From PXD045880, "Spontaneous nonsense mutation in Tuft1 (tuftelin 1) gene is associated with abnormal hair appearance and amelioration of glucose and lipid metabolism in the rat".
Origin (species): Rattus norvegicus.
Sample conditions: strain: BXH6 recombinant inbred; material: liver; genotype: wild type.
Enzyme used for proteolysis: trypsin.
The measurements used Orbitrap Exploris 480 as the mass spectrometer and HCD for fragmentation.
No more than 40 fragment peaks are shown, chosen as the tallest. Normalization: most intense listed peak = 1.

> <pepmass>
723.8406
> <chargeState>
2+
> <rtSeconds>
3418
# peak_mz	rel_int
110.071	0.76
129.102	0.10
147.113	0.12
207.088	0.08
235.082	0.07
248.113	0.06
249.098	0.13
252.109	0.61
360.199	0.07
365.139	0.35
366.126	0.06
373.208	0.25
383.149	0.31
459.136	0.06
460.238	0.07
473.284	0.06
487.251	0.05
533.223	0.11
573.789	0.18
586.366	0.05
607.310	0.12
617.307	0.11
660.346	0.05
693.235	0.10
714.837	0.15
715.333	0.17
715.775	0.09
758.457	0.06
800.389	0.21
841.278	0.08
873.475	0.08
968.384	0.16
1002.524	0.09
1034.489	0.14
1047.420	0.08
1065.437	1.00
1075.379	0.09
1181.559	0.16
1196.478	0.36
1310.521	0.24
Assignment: EDAEEDTALLGAGR
Posterior probability: 90%
Elemental formula: C58H95N17O26; Error: +2.2 ppm; Intensity explained: 10%; Cleavages seen: 6 of 13; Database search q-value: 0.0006; Observed mass: 1445.667 Da; Order not shown by the fragments: E1-E4, T7-A8, G11-R14
Marked peaks: 360.199 y_4 | 473.284 y_5 | 586.366 y_6 | 714.837 prec-H2O^2 | 715.333 prec-NH3^2 | 758.457 y_8 | 873.475 y_9 | 1002.524 y_10
Probable co-eluting peptide: HNMPPC[Methylthio]DFSPEK (2+, m/z 724.30): 147.113 y_1 | 252.109 b_2 | 373.208 y_3 | 383.149 b_3 | 460.238 y_4 | 607.310 y_5 | 841.278 b_7 | 968.384 y_8 | 1065.437 y_9 | 1075.379 b_9 | 1196.478 y_10 | 1310.521 y_11